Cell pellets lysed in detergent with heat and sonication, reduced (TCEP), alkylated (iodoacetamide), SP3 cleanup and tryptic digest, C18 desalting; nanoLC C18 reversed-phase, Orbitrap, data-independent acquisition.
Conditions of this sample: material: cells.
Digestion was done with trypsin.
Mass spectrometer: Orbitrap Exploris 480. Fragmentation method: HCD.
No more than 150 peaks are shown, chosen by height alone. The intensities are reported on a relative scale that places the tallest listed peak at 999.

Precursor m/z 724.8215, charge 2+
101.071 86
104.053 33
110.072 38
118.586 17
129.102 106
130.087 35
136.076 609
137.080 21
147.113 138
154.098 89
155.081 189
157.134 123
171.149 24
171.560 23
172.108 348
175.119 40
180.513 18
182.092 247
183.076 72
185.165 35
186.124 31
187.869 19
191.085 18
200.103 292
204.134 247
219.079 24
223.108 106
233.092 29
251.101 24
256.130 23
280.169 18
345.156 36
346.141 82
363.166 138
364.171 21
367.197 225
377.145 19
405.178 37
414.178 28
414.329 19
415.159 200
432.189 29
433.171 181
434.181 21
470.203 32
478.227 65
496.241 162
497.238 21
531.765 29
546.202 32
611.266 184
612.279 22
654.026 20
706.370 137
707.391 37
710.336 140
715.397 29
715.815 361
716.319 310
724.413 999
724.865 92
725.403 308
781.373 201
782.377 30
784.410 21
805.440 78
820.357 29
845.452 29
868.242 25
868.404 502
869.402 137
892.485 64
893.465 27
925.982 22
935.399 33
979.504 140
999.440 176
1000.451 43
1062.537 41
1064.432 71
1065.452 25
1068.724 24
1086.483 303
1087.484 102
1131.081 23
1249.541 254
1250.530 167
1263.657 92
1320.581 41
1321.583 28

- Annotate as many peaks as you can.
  {"147.113": "y1 +K", "204.134": "y2 +G", "367.197": "y3 +Y", "496.241": "y4 +E", "611.266": "y5 +D", "710.336": "y6 +V", "781.373": "y7 +A", "868.404": "y8 +S", "999.440": "y9 +M", "1086.483": "y10 +S", "1249.541": "y11 +Y", "1320.581": "y12 +A", "200.103": "b2 +QA", "363.166": "b3 +Y", "129.102": "y1-H2O", "130.087": "y1-NH3", "186.124": "y2-H2O", "478.227": "y4-H2O", "182.092": "b2-H2O", "183.076": "b2-NH3", "345.156": "b3-H2O", "346.141": "b3-NH3", "432.189": "b4-H2O", "433.171": "b4-NH3", "935.399": "b9-H2O", "1064.432": "b10-H2O", "101.071": "a1", "172.108": "a2", "715.815": "parent-H2O 2+", "191.085": "SM-CO internal", "219.079": "SM internal", "223.108": "YS-CO internal", "233.092": "YS-H2O internal", "251.101": "YS internal", "104.053": "immonium M", "136.076": "immonium Y", "137.080": "immonium Y isotope", "364.171": "b3 isotope", "716.319": "parent-H2O 2+ isotope", "782.377": "y7 isotope", "869.402": "y8 isotope", "1000.451": "y9 isotope", "1087.484": "y10 isotope", "1321.583": "y12 isotope"}

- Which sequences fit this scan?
  QAYSMSAVDEYGK (firm, 99%)

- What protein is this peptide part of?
  L-glutamine synthetase (Pden_1397, A1B1V4), residues 172 to 184.